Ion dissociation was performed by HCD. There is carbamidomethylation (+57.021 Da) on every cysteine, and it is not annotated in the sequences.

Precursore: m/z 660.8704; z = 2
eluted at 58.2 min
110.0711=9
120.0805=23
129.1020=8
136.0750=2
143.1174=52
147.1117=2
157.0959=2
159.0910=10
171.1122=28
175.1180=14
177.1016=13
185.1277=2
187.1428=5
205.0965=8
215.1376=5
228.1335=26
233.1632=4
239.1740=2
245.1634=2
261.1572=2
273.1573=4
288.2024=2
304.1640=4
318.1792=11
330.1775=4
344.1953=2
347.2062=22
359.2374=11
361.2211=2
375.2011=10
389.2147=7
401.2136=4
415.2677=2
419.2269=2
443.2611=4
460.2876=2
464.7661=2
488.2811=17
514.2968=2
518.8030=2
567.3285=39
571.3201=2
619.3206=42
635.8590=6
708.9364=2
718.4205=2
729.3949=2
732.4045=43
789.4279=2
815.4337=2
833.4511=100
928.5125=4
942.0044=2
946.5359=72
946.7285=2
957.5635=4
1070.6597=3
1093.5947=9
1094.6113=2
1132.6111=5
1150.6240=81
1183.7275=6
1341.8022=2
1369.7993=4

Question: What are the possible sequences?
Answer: AVGFLTLMEALR
Match confidence: confident, 99%
Not ruled out: n/a

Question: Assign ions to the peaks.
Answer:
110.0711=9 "?"
120.0805=23 "F immonium"
129.1020=8 "internal VG-CO"
136.0750=2 "?"
143.1174=52 "a2"
147.1117=2 "?"
157.0959=2 "internal VG"
159.0910=10 "?"
171.1122=28 "b2"
175.1180=14 "y1"
177.1016=13 "internal GF-CO"
185.1277=2 "internal AL"
187.1428=5 "internal LT-CO"
205.0965=8 "internal GF"
215.1376=5 "internal LT"
228.1335=26 "b3"
233.1632=4 "internal FL-CO"
239.1740=2 "?"
245.1634=2 "?"
261.1572=2 "internal FL"
273.1573=4 "?"
288.2024=2 "y2"
304.1640=4 "internal VGF"
318.1792=11 "internal GFL"
330.1775=4 "?"
344.1953=2 "?"
347.2062=22 "a4"
359.2374=11 "y3"
361.2211=2 "?"
375.2011=10 "b4"
389.2147=7 "?"
401.2136=4 "?"
415.2677=2 "?"
419.2269=2 "internal GFLT"
443.2611=4 "?"
460.2876=2 "a5"
464.7661=2 "y8-H2O++"
488.2811=17 "b5"
514.2968=2 "?"
518.8030=2 "?"
567.3285=39 "?"
571.3201=2 "b6-H2O"
619.3206=42 "y5"
635.8590=6 "?"
708.9364=2 "?"
718.4205=2 "?"
729.3949=2 "?"
732.4045=43 "y6"
789.4279=2 "?"
815.4337=2 "?"
833.4511=100 "b8"
928.5125=4 "?"
942.0044=2 "?"
946.5359=72 "y8"
946.7285=2 "?"
957.5635=4 "?"
1070.6597=3 "?"
1093.5947=9 "y9"
1094.6113=2 "?"
1132.6111=5 "y10-H2O"
1150.6240=81 "y10"
1183.7275=6 "?"
1341.8022=2 "?"
1369.7993=4 "?"